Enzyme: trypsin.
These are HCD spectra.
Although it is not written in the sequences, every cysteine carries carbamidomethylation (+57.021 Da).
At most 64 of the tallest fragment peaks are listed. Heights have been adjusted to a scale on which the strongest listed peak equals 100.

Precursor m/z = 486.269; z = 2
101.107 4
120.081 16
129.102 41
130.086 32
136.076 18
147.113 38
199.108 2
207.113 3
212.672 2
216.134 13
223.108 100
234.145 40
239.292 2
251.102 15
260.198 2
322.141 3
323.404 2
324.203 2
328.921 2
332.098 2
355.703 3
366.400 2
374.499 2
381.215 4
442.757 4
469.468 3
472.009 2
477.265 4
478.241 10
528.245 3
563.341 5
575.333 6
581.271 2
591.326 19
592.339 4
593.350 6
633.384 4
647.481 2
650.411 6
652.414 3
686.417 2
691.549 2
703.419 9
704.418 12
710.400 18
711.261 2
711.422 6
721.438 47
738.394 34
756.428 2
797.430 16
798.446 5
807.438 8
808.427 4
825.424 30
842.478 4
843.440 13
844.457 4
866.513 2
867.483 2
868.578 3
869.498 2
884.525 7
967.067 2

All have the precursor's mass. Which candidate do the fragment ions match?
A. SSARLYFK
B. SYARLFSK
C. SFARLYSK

Answer: B
The matched b and y ions number 3 for A, 11 for B and 6 for C.

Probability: 99%
Annotated peaks: y1 147.113, y2 234.145, y3 381.215, y6 721.438, y7(2+) 442.757, b2 251.102, b3 322.141, b4 478.241, b5 591.326, b6 738.394, b7 825.424, y1-H2O 129.102, y1-NH3 130.086, y2-H2O 216.134, y6-H2O 703.419, y6-NH3 704.418, y7-NH3 867.483, a2 223.108, a6 710.400, a7 797.430, precursor-H2O(2+) 477.265, Imm-K 101.107, Imm-F 120.081, Imm-Y 136.076